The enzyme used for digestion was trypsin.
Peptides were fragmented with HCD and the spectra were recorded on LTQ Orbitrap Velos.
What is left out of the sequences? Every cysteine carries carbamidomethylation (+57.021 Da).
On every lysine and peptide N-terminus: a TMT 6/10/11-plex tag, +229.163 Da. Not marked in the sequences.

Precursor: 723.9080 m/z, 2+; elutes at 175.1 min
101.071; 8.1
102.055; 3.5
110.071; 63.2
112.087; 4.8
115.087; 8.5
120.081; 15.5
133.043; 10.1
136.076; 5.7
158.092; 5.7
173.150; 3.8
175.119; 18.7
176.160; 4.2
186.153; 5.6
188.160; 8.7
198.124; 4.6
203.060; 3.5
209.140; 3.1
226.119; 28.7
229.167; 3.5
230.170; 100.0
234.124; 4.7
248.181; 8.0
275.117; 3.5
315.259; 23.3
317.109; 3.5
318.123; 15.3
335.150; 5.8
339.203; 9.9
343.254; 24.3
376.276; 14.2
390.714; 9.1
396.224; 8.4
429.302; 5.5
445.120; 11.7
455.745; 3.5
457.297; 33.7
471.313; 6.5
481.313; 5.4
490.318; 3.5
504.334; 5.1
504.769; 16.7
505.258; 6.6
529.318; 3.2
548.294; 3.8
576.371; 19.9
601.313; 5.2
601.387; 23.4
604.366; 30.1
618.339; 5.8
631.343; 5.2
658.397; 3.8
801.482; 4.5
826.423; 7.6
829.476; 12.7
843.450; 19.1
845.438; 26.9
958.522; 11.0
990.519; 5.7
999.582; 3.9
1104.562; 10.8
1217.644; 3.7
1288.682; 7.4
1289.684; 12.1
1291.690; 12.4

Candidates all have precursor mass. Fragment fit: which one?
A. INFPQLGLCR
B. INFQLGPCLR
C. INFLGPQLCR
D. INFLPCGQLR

Select A (INFPQLGLCR). Ion types: b and y; matched: 12 for A, 8 for B, 9 for C and 7 for D.

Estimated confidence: 99%
Annotated peaks: imm Q (101.071); imm R-NH3 (112.087); imm F (120.081); imm C(cam) (133.043); y(1)-NH3 (158.092); y(1) (175.119); tag ion (230.170); a(1) (315.259); y(2)-NH3 (318.123); y(2) (335.150); internal-PQL (339.203); b(1) (343.254); internal-PQLG (396.224); a(2) (429.302); b(2) (457.297); y(4) (505.258); a(3) (576.371); y(5)-NH3 (601.313); b(3) (604.366); y(5) (618.339); a(5) (801.482); y(7)-NH3 (826.423); b(5) (829.476); y(7) (843.450); y(8) (990.519); b(7) (999.582); y(9) (1104.562)